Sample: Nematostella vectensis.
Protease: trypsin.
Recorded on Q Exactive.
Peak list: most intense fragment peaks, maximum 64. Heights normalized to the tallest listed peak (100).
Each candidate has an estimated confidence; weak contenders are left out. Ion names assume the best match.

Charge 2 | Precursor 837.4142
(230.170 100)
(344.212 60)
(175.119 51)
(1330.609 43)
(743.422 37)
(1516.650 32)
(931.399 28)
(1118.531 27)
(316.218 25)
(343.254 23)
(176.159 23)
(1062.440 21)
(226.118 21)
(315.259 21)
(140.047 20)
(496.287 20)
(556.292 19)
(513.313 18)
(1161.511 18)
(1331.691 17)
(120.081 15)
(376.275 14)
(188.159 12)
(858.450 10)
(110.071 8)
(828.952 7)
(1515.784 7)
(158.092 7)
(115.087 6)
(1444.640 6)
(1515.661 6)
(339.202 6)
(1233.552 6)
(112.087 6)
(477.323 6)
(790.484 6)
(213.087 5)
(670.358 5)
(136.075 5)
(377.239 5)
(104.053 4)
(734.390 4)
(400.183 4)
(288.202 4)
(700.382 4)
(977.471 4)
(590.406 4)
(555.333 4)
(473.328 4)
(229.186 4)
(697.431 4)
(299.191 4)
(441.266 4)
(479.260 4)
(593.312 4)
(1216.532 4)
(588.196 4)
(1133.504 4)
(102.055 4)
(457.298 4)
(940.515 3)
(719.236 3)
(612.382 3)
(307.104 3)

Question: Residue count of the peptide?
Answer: The peptide is 12 residues long.

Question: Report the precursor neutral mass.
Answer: Applying (m/z − 1.00728) × 2 yields 1672.814 Da.

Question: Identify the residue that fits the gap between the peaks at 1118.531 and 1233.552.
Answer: gap=115.021; residue=aspartate (D); residue mass=115.027

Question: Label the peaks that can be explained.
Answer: 175.12 = y1 +R; 288.20 = y2 +L; 513.31 = y4 +PQ; 612.38 = y5 +V; 743.42 = y6 +M; 858.45 = y7 +D; 1118.53 = y9 +ME; 1233.55 = y10 +D; 1330.61 = y11 +P; 344.21 = b1 +[TMT6plex]-N; 441.27 = b2 +P; 556.29 = b3 +D; 931.40 = b6 +MED; 1062.44 = b7 +M; 1161.51 = b8 +V; 158.09 = y1-NH3; 496.29 = y4-NH3; 1216.53 = y10-NH3; 316.22 = a1; 213.09 = int PD; 226.12 = int PQ; 339.20 = int PQL; 588.20 = int PDMED; 719.24 = int PDMEDM; 102.06 = Imm-E; 104.05 = Imm-M; 112.09 = Imm-R-NH3; 230.17 = intact tag

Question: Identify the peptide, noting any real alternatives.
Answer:
* [TMT6plex]-NPDMEDMVPQLR (prob. 99%)

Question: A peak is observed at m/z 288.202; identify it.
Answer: The peak at m/z 288.202 comes from y2, that is, the last 2 residues (LR), charge 1+.

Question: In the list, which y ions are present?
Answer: y1, y2, y4, y5, y6, y7, y9, y10 and y11.

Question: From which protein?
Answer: Rho GTPase-activating protein 5 (NEMVEDRAFT_v1g240750, A7RUA5), residues 711 to 722.

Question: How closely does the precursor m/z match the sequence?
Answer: Calculated m/z: 837.4131; error: +1.4 ppm.